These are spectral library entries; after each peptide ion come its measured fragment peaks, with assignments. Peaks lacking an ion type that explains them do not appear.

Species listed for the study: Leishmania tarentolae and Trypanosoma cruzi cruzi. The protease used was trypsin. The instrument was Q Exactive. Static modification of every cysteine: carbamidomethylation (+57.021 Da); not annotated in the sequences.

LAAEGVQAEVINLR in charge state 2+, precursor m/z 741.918
<peaks>
102.055:6 <imm. E>
115.087:5 <int. AA-28>
129.102:10 <int. GV-28>
143.082:12 <int. AA>
157.098:5 <int. GV>
157.134:29 <a2>
173.093:8 <int. AE-28>
175.119:18 <y1>
185.129:85 <b2>
187.071:6 <int. EG>
201.087:25 <int. AE>
228.134:5 <int. VQ>
256.166:32 <b3>
258.108:25 <int. AEG>
268.128:4 <int. EGV-18>
272.123:9 <int. AAE>
285.156:6 <int. GVQ>
286.140:5 <int. EGV>
288.203:7 <y2>
329.145:11 <int. QAE>
341.218:4 <int. INL>
357.215:8 <a4>
385.212:11 <b4>
402.246:21 <y3>
414.236:5 <a5>
428.214:13 <int. VQAE>
442.229:6 <b5>
513.306:11 <a6>
515.331:26 <y4>
523.289:3 <b6-18>
541.302:8 <b6>
614.399:24 <y5>
814.479:70 <y7>
924.526:11 <y8-18>
925.517:19 <y8-17>
942.538:100 <y8>
1041.605:17 <y9>
1098.628:61 <y10>
1227.669:20 <y11>
</peaks>
Assignment confidence: confident, 99%

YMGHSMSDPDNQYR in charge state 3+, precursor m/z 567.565
<peaks>
136.076:100 <imm. Y>
158.092:6 <y1-17>
167.093:11 <int. GH-28>
175.119:28 <y1>
185.092:9 <int. DP-28>
195.088:20 <int. GH>
213.086:23 <int. DP>
225.099:5 <int. HS>
264.111:4 <int. GHS-18>
267.116:29 <a2>
282.120:9 <int. GHS>
295.113:3 <b2>
321.156:4 <y2-17>
326.127:4 <int. MGH>
338.183:14 <y2>
413.162:6 <int. MGHS>
449.216:5 <y3-17>
466.241:13 <y3>
489.192:6 <b4>
563.262:5 <y4-17>
576.223:11 <b5>
580.284:46 <y4>
678.292:6 <y5-17>
689.254:5 <b6-18>
695.312:38 <y5>
707.267:7 <b6>
775.338:6 <y6-17>
792.362:48 <y6>
891.310:6 <b8-18>
909.318:18 <b8>
994.428:5 <y8>
</peaks>
Assignment confidence: confident, 99%

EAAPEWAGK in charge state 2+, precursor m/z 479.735
<peaks>
70.066:77 <imm. P>
84.081:19 <imm. K-17>
102.055:21 <a1>
129.102:45 <y1-18>
173.091:31 <a2>
183.076:26 <b2-18>
201.086:47 <b2>
204.134:22 <y2>
275.170:15 <y3>
344.176:100 <y6(2+)>
461.251:35 <y4>
484.219:22 <int. APEW>
590.293:17 <y5>
687.348:60 <y6>
758.374:22 <y7>
</peaks>
Assignment confidence: confident, 99%

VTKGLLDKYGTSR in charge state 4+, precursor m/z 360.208
<peaks>
136.076:46 <imm. Y>
143.118:21 <int. GL-28>
171.114:15 <int. GL>
175.120:14 <y1>
230.151:17 <int. TK>
244.129:18 <int. DK>
356.193:20 <y6(2+)>
420.222:100 <y4>
470.247:20 <y8(2+)>
555.303:56 <y10(2+)>
583.285:93 <y5>
826.402:30 <y7>
</peaks>
Assignment confidence: confident, 99%

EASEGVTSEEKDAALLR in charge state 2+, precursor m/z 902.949
<peaks>
175.119:10 <y1>
274.102:19 <int. SEG>
456.168:10 <b5-18>
543.362:30 <y5>
658.387:16 <y6>
694.877:17 <y13(2+)>
786.483:20 <y7>
802.905:10 <y15(2+)>
893.950:16 <p-18(2+)>
915.521:21 <y8>
1044.573:19 <y9>
1131.597:48 <y10>
1232.641:100 <y11>
1388.736:31 <y13>
</peaks>
Assignment confidence: confident, 99%